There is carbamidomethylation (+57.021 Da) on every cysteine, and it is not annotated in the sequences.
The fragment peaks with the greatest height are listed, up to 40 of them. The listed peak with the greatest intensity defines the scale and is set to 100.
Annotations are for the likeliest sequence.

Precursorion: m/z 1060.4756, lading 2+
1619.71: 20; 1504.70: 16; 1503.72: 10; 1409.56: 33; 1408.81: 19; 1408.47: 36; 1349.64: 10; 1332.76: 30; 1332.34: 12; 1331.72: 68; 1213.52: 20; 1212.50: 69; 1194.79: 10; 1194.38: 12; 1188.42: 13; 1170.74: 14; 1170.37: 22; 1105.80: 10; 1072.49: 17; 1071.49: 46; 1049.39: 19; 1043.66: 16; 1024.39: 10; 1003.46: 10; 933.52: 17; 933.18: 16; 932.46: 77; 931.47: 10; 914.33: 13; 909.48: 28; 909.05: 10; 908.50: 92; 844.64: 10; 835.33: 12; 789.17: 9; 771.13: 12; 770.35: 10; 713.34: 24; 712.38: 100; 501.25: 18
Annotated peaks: 501.25 (y4) | 712.38 (y6) | 908.50 (y8) | 1071.49 (y9) | 1331.72 (y11) | 1503.72 (y13) | 1049.39 (b10) | 1212.50 (b11) | 1408.47 (b13) | 1619.71 (b15) | 713.34 (y6 iso1) | 1072.49 (y9 iso1) | 1213.52 (b11 iso1)
Likeliest peptide: EISSAEGDPYYPVPNPDNR - 0.90
Chemical formula: C92H134N24O34; Error: -6.0 ppm; Explained intensity: 54%; Bond coverage: 6 of 18; Organism: Prymnesium parvum; Measured neutral mass: 2118.937 Da; Order not fixed by the main ion series: E1-E6, G7-D8, P9-Y10, P12-V13, P14-N15, P16-R19

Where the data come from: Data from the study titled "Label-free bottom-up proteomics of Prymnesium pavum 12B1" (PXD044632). The sample was prepared from Prymnesium parvum. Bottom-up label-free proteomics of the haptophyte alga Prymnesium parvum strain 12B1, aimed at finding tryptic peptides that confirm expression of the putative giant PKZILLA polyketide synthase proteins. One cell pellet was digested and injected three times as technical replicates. Recorded for this sample: strain: 12B1; material: lyophilized cell pellet; extract: tryptic peptides (urea/SDS lysate). Proteins were digested with trypsin. MS/MS on Orbitrap Fusion, fragmentation by CID. Fragments were measured at unit resolution, so match them within 0.5 m/z.